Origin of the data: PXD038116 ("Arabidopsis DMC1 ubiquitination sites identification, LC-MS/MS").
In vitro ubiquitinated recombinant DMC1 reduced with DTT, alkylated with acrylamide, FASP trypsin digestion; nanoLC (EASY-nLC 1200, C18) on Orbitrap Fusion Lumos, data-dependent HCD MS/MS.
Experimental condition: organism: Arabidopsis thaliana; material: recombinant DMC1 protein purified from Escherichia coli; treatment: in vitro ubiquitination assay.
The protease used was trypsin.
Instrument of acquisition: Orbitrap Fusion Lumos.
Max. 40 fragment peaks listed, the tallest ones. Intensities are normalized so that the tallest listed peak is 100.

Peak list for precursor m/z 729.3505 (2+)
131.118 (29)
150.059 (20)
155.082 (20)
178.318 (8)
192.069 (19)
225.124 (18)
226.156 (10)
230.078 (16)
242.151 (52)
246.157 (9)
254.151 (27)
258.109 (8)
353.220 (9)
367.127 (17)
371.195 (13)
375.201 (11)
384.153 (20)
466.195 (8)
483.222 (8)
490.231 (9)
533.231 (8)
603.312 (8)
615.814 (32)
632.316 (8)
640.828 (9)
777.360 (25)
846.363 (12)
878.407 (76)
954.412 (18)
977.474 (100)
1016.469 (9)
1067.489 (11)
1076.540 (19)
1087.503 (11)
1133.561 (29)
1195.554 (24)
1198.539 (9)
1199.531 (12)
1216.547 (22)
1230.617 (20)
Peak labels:
m/z 150.06: y_1
m/z 225.12: b_2-NH3
m/z 242.15: b_2
m/z 258.11: int EAG
m/z 371.20: b_3
m/z 375.20: b_7++
m/z 846.36: y_7
m/z 1016.47: y_9
m/z 1087.50: y_10
m/z 1195.55: b_11
m/z 1198.54: y_11-H2O
m/z 1199.53: y_11-NH3
m/z 1216.55: y_11
Proposed sequence: LQEAGIHTC(pam)NGLM (prob. 99%)
Intensity explained: 28%
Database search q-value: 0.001
Measured neutral mass: 1456.686 Da
Termini: one end was not made by the enzyme
Residues whose order the peaks leave open: L1-Q2, G5-I6, T8-G11